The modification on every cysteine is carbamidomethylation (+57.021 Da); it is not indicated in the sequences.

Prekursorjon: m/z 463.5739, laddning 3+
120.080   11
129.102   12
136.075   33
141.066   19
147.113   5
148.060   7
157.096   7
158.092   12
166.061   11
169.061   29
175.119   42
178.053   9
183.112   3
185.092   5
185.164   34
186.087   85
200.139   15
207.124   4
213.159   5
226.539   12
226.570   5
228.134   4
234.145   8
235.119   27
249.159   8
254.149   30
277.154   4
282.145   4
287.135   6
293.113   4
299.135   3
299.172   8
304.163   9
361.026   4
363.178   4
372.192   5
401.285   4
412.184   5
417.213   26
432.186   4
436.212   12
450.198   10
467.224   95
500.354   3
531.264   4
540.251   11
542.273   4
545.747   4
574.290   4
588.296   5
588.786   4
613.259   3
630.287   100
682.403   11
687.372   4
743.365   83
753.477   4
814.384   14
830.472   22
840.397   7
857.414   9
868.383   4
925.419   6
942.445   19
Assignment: VIPHQASNGFYR (prob. 99%)
Modified residues: none
Calculated mass: 1387.6997 Da
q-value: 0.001
From protein: Alpha/beta hydrolase (CBS1_10135, A0ABX5QUS2)
Protein positions: 261-272
Species: Fervidobacterium changbaicum
Fragment ions: imm. F (120.080) | imm. Y (136.075) | y1-NH3 (158.092) | y1 (175.119) | a2 (185.164) | b2 (213.159) | internal-QAS (287.135) | y6-H2O 2+ (363.178) | y9 2+ (540.251) | y4 (542.273) | y10 2+ (588.786) | y7 (814.384) | y8-NH3 (925.419) | y8 (942.445)

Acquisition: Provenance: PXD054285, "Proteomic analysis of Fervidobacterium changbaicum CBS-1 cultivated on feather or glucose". The biological source of the sample is Fervidobacterium changbaicum. Comparative shotgun proteomics of the thermophilic bacterium Fervidobacterium changbaicum CBS-1 grown anaerobically on chicken feather or glucose as sole carbon source. Cellular proteome and exoproteome were analysed to find enzymes involved in feather keratin degradation. Conditions of this sample: strain: CBS-1; genome: CP026721. Digestion was done with trypsin. The mass spectrometer was Orbitrap Exploris 480.